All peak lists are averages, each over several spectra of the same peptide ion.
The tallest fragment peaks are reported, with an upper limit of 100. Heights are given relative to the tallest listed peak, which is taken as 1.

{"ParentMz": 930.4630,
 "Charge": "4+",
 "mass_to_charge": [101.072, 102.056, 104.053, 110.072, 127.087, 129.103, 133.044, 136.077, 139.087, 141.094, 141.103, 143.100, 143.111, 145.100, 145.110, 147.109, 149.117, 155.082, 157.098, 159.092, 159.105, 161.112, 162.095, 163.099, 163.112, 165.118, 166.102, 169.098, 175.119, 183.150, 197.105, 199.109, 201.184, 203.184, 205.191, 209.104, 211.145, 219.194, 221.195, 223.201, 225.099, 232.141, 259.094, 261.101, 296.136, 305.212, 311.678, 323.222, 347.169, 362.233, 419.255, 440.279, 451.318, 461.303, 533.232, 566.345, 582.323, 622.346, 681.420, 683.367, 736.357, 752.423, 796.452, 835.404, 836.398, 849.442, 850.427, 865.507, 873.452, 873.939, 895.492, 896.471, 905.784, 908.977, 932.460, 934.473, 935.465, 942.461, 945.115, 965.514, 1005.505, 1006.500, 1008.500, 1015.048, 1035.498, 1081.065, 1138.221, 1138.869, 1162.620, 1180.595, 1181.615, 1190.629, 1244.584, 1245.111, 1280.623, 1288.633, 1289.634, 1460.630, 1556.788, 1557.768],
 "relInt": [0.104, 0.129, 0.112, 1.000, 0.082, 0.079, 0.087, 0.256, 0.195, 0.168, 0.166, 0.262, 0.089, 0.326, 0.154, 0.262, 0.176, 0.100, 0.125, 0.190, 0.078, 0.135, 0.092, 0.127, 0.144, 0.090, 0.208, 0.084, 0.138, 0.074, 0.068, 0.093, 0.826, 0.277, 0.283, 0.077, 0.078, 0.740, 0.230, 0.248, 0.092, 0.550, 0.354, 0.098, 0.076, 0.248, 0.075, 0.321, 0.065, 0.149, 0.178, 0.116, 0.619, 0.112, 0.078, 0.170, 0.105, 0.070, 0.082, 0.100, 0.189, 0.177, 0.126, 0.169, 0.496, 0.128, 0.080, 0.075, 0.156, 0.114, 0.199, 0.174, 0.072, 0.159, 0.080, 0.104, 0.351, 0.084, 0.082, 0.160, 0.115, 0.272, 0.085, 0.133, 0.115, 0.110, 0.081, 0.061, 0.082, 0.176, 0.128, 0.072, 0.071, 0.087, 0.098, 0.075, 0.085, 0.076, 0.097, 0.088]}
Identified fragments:
175.119,y1 +R
232.141,y2 +G
347.169,y3 +N(deam)
533.232,y5 +GE
836.398,y8 +GFV
935.465,y9 +V
1006.500,y10 +A
1460.630,y14
362.233,b1 +(itraq8)-G
461.303,b2 +V
736.357,b4 +C(cam)D
849.442,b5 +L
1035.498,b7 +AD
873.452,b10++ +K(itraq8)YD
908.977,b11++ +A
965.514,b12++ +L
1015.048,b13++ +V
1245.111,b17++
1288.633,b18++ +S
296.136,internal SHA
102.056,imm E
104.053,imm M
110.072,imm H
133.044,imm C(cam)
136.077,imm Y
305.212,intact tag
873.939,b10++ M+1
Top hit: (itraq8)-GVC(cam)DLADK(itraq8)YDALVMVDDSHAVGFVGEN(deam)GR (confidence 99%)
Modifications: an iTRAQ 8-plex tag on the N-terminus, carbamidomethylation on C3, an iTRAQ 8-plex tag on K8 and deamidation on N27
Bonds covered: 19 of 28
Order not shown by the fragments: C3-D4, A6-D7, K8-D10, M14-V15, G22-V24, G25-E26

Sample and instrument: The analysed material came from Escherichia coli. Acquired with HCD fragmentation.